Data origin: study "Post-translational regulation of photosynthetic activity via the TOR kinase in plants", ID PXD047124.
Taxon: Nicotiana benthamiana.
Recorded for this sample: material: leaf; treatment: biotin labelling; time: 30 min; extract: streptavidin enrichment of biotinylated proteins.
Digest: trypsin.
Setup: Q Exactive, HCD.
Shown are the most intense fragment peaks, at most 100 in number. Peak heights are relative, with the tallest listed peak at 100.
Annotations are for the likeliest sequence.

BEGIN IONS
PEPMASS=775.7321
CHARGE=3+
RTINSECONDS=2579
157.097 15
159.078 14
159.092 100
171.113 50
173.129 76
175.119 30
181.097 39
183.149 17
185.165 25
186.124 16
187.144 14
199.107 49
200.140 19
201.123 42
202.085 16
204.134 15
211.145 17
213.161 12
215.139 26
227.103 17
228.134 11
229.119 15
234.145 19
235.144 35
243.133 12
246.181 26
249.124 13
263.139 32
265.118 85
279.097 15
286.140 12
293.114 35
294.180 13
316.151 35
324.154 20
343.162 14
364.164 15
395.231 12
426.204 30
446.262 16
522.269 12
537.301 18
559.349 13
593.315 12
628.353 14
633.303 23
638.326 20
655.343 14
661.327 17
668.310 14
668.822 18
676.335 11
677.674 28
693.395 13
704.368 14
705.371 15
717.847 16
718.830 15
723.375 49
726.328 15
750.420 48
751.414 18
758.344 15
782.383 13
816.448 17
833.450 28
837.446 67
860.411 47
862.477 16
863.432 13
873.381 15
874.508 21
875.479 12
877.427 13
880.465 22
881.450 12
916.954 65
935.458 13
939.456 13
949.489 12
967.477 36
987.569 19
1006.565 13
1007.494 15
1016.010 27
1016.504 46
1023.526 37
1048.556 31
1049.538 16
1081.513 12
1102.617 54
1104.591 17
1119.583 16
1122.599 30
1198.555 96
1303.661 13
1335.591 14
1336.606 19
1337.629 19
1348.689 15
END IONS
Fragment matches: 234.145 [y2], 537.301 [y5], 693.395 [y7], 750.420 [y8], 837.446 [y9], 1023.526 [y10], 1122.599 [y11], 1348.689 [y13], 723.375 [y14(2+)], 263.139 [b2], 426.204 [b3], 880.465 [b7], 1104.591 [y11-H2O], 863.432 [b7-NH3], 235.144 [a2], 324.154 [PPE internal], 159.092 [W immonium]
Best match: VYYVLNQPPEVWSGGVGFVSK
Certainty: high, 99%
Elemental formula: C111H161N25O30
Monoisotopic mass: 2324.1841 Da
Error: -4.1 ppm
Bonds covered: 11 of 20
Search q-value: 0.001
Neutral mass: 2324.174 Da